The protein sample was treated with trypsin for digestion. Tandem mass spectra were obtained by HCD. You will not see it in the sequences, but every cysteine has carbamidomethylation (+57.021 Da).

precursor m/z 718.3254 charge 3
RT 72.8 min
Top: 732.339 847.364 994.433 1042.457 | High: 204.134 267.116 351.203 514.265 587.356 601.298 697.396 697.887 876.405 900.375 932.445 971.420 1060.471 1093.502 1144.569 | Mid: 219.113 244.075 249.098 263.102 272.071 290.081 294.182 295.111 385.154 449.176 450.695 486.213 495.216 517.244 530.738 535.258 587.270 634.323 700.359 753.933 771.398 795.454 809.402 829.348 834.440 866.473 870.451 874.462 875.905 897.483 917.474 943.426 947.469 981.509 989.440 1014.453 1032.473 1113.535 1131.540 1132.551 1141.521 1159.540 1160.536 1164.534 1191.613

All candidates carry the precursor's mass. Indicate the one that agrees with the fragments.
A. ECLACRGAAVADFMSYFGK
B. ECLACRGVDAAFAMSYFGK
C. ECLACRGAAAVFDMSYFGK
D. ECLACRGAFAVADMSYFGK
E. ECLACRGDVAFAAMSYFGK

C

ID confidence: 0.99
Fragment assignments:
y2	204.134
internal FD	263.102
b2-H2O	272.071
b2	290.081
y3	351.203
b3-H2O	385.154
b8-H2O^2+	450.695
b9-H2O^2+	486.213
b9^2+	495.216
y4	514.265
b10^2+	530.738
y5	601.298
y6	732.339
b7-H2O	829.348
b7	847.364
y16^2+	875.905
y16^2+ iso1	876.405
b8-H2O	900.375
y17^2+	932.445
b9-H2O	971.420
b9	989.440
y8	994.433
a10	1032.473
b10-H2O	1042.457
b10	1060.471
y9	1093.502
a11	1131.540
b11-H2O	1141.521
b11	1159.540
b11 iso1	1160.536
y10	1164.534